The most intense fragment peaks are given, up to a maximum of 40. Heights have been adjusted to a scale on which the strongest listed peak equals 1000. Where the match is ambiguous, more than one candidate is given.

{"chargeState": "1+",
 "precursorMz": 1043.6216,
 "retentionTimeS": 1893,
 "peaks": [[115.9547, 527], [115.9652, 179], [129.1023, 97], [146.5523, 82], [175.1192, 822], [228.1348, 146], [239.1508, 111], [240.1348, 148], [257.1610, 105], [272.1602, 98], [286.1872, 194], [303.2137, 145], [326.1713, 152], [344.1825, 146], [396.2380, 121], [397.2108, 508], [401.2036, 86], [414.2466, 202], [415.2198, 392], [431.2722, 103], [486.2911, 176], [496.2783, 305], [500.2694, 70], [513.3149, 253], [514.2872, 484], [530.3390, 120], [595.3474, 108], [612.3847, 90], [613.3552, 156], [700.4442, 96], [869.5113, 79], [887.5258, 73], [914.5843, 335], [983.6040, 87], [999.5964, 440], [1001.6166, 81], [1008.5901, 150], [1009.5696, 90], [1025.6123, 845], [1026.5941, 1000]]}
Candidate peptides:
- ELTAVVQKR 99%
PTMs: none
Elemental formula: C45H82N14O14
Mass error: +0.8 ppm
Intensity explained: 69%
Bonds covered: 7 of 8
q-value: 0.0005
From protein: Small ribosomal subunit protein uS3 (RPS3, P23396)
Precursor neutral mass: 1042.614 Da
Order taken from the database: L2-T3
Matched peaks: y1 at 175.1192, int VQ at 228.1348, int QK at 257.1610, int TAV at 272.1602, y2 at 303.2137, b3 at 344.1825, b4-H2O at 397.2108, b4 at 415.2198, y3 at 431.2722, a5 at 486.2911, b5-H2O at 496.2783, y4-NH3 at 513.3149, b5 at 514.2872, y4 at 530.3390, b6-H2O at 595.3474, y5-NH3 at 612.3847, b6 at 613.3552, y6 at 700.4442, b8 at 869.5113, y8 at 914.5843, precursor-H2O at 1025.6123, precursor-NH3 at 1026.5941

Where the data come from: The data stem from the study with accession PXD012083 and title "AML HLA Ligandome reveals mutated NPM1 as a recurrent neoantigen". The material is from Homo sapiens. Which protease was used? None; the peptides were measured undigested. Note that fragmentation was by HCD.